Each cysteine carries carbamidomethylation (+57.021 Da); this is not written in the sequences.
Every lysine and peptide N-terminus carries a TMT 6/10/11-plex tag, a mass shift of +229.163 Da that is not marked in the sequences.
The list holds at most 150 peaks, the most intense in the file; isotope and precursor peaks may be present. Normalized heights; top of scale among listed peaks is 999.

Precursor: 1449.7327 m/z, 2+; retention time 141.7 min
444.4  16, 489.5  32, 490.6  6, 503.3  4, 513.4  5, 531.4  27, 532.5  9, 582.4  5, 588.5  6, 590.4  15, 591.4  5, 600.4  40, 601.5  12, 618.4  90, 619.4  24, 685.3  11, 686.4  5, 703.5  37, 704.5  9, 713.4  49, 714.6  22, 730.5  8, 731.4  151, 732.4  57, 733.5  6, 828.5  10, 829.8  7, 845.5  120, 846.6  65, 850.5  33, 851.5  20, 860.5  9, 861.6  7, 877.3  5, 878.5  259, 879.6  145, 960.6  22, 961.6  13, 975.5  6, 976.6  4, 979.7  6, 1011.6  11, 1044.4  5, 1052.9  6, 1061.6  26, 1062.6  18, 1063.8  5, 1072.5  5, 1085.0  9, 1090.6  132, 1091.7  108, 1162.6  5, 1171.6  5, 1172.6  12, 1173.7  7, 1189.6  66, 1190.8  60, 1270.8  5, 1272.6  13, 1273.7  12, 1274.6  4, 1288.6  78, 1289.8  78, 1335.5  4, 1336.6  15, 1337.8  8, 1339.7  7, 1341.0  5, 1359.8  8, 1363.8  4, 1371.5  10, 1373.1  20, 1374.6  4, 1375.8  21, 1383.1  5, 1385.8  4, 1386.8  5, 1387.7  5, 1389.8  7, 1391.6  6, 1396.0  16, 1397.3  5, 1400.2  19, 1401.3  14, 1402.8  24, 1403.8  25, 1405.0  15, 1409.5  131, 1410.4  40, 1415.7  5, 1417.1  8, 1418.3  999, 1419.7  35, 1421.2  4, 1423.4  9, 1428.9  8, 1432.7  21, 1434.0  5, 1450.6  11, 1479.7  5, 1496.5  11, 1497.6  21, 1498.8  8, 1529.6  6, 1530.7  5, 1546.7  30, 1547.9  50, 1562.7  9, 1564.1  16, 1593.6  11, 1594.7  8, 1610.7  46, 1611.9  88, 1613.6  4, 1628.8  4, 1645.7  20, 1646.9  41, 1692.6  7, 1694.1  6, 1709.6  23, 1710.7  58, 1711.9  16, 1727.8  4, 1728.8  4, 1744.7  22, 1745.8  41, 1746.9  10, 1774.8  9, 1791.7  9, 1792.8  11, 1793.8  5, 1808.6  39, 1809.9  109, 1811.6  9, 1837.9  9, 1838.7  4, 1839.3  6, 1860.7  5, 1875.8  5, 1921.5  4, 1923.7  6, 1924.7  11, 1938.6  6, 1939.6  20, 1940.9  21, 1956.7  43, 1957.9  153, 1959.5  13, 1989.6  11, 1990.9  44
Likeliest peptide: DVSSLFPDVVNCM[+15.9949]QTDNLELK
Chance of being right: 95%
Modifications: oxidation on M13; Chemical formula: C119[13C]8H206N28[15N]2O42S2; Monoisotopic mass: 2897.4556 Da; Precursor mass error: -1.7 ppm; Explained intensity: 34%; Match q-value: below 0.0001; Protein match: AP-2 complex subunit beta (Ap2b1, Q9DBG3); Observed mass: 2897.451 Da; Stretches of unproven order: D1-S3, S4-F6, P7-D8, C12-Q14, N17-L18, L20-K21
Labelled peaks: 878.5 is b6; 731.4 is b5 or y4; 879.6 is b6 isotope; 1090.6 is b8; 845.5 is y5; 1809.9 is a14; 1091.7 is b8 isotope; 618.4 is y3; 1288.6 is b10; 846.6 is y5 isotope; 1610.7 is y11; 703.5 is a5; 850.5 is a6; 489.5 is y2; 531.4 is b3; 1061.6 is y7; 1403.8 is b11 isotope; 619.4 is y3 isotope; 1402.8 is b11; 960.6 is y6; 1062.6 is y7 isotope; 961.6 is y6 isotope; 532.5 is b3 isotope; 490.6 is y2 isotope

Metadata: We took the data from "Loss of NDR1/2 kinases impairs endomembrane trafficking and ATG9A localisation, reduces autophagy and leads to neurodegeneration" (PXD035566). The sample analysed here came from Mus musculus. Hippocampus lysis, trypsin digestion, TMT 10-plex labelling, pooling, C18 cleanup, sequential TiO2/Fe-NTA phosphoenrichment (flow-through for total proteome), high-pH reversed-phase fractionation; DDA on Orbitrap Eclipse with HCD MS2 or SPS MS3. Recorded for this sample: strain: C57BL/6J background; material: hippocampus; time: postnatal day 20; extract: total proteome (phospho-enrichment flow-through), high-pH reversed-phase fraction; tmt mix: 5 control and 5 Ndr1/2 double knockout hippocampi; fraction: high-pH fraction 4. For digestion, trypsin was used. Data were collected with CID fragmentation on Orbitrap Eclipse. Fragment m/z values are accurate only to about 0.5.